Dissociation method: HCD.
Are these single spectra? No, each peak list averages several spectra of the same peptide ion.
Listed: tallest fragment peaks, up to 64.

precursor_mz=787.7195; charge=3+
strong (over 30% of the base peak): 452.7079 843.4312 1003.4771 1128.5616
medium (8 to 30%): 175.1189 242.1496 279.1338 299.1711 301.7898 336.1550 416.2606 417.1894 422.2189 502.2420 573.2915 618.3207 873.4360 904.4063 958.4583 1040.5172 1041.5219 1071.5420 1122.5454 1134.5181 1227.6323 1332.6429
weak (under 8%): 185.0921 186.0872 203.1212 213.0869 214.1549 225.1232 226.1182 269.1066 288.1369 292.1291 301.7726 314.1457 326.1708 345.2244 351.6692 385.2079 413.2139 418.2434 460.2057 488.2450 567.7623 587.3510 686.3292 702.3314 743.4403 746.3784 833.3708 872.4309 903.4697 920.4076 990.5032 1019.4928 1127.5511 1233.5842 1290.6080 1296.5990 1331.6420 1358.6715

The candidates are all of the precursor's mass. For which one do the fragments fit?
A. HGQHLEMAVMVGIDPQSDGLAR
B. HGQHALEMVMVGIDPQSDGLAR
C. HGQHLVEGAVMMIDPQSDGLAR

Answer: A

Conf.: 99%
Fragment annotation: 175.1189 y1; 185.0921 internal DP-CO; 186.0872 internal GQ; 213.0869 internal DP; 226.1182 internal PQ; 242.1496 internal GLA; 288.1369 internal MVG; 326.1708 internal IDP; 351.6692 b6 2+; 385.2079 internal VGID; 413.2139 y8-H2O 2+; 416.2606 y4; 417.1894 b7 2+; 422.2189 y8 2+; 452.7079 b8 2+; 460.2057 b4; 502.2420 b9 2+; 567.7623 b10 2+; 573.2915 b5; 618.3207 y6; 702.3314 b6; 746.3784 y7; 833.3708 b7; 843.4312 y8; 904.4063 b8; 958.4583 y9; 1003.4771 b9; 1071.5420 y10; 1128.5616 y11; 1134.5181 b10; 1227.6323 y12; 1233.5842 b11; 1290.6080 b12; 1358.6715 y13